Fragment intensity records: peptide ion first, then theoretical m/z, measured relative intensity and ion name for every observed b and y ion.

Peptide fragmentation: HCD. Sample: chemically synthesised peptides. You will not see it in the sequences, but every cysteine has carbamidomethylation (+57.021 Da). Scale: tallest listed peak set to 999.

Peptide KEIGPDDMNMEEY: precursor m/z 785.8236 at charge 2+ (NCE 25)
peak 182.081 I=999 <y1>
peak 258.145 I=102 <b2>
peak 311.124 I=440 <y2>
peak 371.229 I=626 <b3>
peak 428.250 I=220 <b4>
peak 440.166 I=169 <y3>
peak 500.724 I=169 <b9++>
peak 566.244 I=372 <b10++>
peak 571.207 I=102 <y4>
peak 630.765 I=643 <b11++>
peak 640.330 I=203 <b6>
peak 685.250 I=51 <y5>
peak 695.287 I=660 <b12++>
peak 755.357 I=220 <b7>
peak 886.398 I=356 <b8>
peak 1000.440 I=711 <b9>
peak 1131.481 I=796 <b10>
peak 1143.397 I=68 <y9>
peak 1200.418 I=169 <y10>
peak 1260.524 I=999 <b11>
peak 1313.502 I=68 <y11>
peak 1389.566 I=305 <b12>

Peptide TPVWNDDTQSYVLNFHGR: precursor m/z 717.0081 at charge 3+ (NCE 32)
peak 175.119 I=70 <y1>
peak 185.103 I=20 <y3++>
peak 199.108 I=210 <b2>
peak 232.140 I=220 <y2>
peak 258.638 I=30 <y4++>
peak 298.176 I=220 <b3>
peak 315.659 I=50 <y5++>
peak 369.199 I=240 <y3>
peak 372.201 I=120 <y6++>
peak 421.735 I=50 <y7++>
peak 484.255 I=90 <b4>
peak 503.267 I=30 <y8++>
peak 516.268 I=280 <y4>
peak 546.783 I=40 <y9++>
peak 598.298 I=60 <b5>
peak 610.812 I=10 <y10++>
peak 630.311 I=719 <y5>
peak 661.336 I=30 <y11++>
peak 713.325 I=80 <b6>
peak 718.849 I=20 <y12++>
peak 743.395 I=999 <y6>
peak 776.363 I=40 <y13++>
peak 828.352 I=220 <b7>
peak 833.384 I=60 <y14++>
peak 842.463 I=539 <y7>
peak 926.424 I=110 <y15++>
peak 929.400 I=100 <b8>
peak 975.958 I=30 <y16++>
peak 1005.526 I=260 <y8>
peak 1057.458 I=60 <b9>
peak 1092.558 I=350 <y9>
peak 1144.491 I=90 <b10>
peak 1220.617 I=70 <y10>
peak 1307.554 I=40 <b11>
peak 1321.665 I=40 <y11>
peak 1406.622 I=20 <b12>
peak 1436.692 I=10 <y12>
peak 1551.719 I=10 <y13>

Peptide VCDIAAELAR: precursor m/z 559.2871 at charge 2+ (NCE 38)
peak 175.119 I=280 <y1>
peak 246.156 I=70 <y2>
peak 260.106 I=290 <b2>
peak 359.240 I=230 <y3>
peak 375.133 I=420 <b3>
peak 488.283 I=130 <y4>
peak 559.320 I=490 <y5>
peak 630.357 I=999 <y6>
peak 743.441 I=509 <y7>
peak 858.468 I=849 <y8>
peak 1018.499 I=190 <y9>

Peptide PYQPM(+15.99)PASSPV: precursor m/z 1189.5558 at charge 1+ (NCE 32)
peak 215.139 I=150 <y2>
peak 261.123 I=120 <b2>
peak 302.171 I=60 <y3>
peak 389.182 I=629 <b3>
peak 486.235 I=140 <b4>
peak 557.293 I=999 <y6>
peak 633.270 I=340 <b5>
peak 704.328 I=60 <y7>
peak 801.381 I=909 <y8>
peak 888.392 I=80 <b8>
peak 975.424 I=140 <b9>

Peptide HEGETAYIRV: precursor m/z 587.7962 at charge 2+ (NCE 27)
peak 267.109 I=639 <b2>
peak 274.187 I=20 <y2>
peak 324.130 I=30 <b3>
peak 453.173 I=80 <b4>
peak 529.257 I=70 <b9++>
peak 550.335 I=40 <y4>
peak 554.221 I=20 <b5>
peak 621.372 I=60 <y5>
peak 625.258 I=20 <b6>
peak 722.420 I=130 <y6>
peak 788.321 I=30 <b7>
peak 851.462 I=60 <y7>
peak 901.405 I=20 <b8>
peak 908.484 I=999 <y8>
peak 1037.526 I=649 <y9>

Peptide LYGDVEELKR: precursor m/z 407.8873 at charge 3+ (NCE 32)
peak 175.119 I=300 <y1>
peak 277.155 I=30 <b2>
peak 303.214 I=110 <y2>
peak 337.695 I=70 <y5++>
peak 387.229 I=210 <y6++>
peak 416.298 I=250 <y3>
peak 444.743 I=110 <y7++>
peak 473.254 I=260 <y8++>
peak 545.341 I=569 <y4>
peak 554.785 I=60 <y9++>
peak 674.383 I=999 <y5>
peak 773.452 I=350 <y6>
peak 888.479 I=180 <y7>
peak 945.500 I=290 <y8>

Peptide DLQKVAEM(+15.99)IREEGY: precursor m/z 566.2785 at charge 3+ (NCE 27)
peak 182.081 I=759 <y1>
peak 229.118 I=380 <b2>
peak 239.103 I=490 <y2>
peak 357.177 I=120 <b3>
peak 368.145 I=10 <y3>
peak 392.714 I=30 <b7++>
peak 457.208 I=60 <y7++>
peak 466.231 I=80 <b8++>
peak 485.272 I=40 <b4>
peak 497.188 I=10 <y4>
peak 521.729 I=20 <y8++>
peak 557.248 I=20 <y9++>
peak 584.340 I=120 <b5>
peak 600.824 I=90 <b10++>
peak 606.782 I=20 <y10++>
peak 653.289 I=240 <y5>
peak 655.377 I=90 <b6>
peak 665.345 I=120 <b11++>
peak 670.829 I=330 <y11++>
peak 729.867 I=529 <b12++>
peak 734.859 I=769 <y12++>
peak 758.377 I=999 <b13++>
peak 766.373 I=200 <y6>
peak 784.420 I=100 <b7>
peak 791.401 I=10 <y13++>
peak 913.408 I=80 <y7>
peak 931.455 I=50 <b8>
peak 1042.451 I=20 <y8>
peak 1113.488 I=40 <y9>
peak 1212.557 I=30 <y10>